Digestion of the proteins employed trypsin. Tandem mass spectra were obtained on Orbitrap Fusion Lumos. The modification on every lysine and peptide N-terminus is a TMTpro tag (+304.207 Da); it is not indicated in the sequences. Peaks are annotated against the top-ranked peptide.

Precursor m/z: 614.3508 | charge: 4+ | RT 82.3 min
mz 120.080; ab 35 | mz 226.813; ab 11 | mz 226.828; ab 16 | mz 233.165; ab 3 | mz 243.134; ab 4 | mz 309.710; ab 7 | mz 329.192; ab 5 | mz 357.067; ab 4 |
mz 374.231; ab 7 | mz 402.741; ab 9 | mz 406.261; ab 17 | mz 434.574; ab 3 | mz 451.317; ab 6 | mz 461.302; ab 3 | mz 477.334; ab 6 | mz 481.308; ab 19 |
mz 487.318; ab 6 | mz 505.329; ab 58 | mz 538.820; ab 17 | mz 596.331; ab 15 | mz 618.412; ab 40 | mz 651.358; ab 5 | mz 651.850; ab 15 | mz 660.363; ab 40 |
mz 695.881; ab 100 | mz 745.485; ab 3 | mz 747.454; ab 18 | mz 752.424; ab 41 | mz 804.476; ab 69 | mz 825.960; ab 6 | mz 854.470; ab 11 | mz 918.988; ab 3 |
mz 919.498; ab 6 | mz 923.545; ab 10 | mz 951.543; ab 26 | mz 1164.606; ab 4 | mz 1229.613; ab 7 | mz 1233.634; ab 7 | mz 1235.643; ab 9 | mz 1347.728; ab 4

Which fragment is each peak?
329.192 = y3; 481.308 = y6(2+); 538.820 = y7(2+); 596.331 = y8(2+); 660.363 = y9(2+); 695.881 = y10(2+); 752.424 = y11(2+); 825.960 = y12(2+); 854.470 = y13(2+); 918.988 = y14(2+); 406.261 = b1; 505.329 = b2; 618.412 = b3; 747.454 = b4; 804.476 = b5; 951.543 = b6; 651.358 = y9-H2O(2+); 651.850 = y9-NH3(2+); 487.318 = b2-H2O; 477.334 = a2; 923.545 = a6; 243.134 = LE internal; 120.080 = immonium F

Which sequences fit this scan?
#1 TVLEGFLAQDDSLKGPR [0.99]

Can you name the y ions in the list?
y3, y6, y7, y8, y9, y10, y11, y12, y13 and y14.

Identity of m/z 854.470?
m/z 854.470, ion y13(2+), the last 13 residues (GFLAQDDSLKGPR), charge 2+.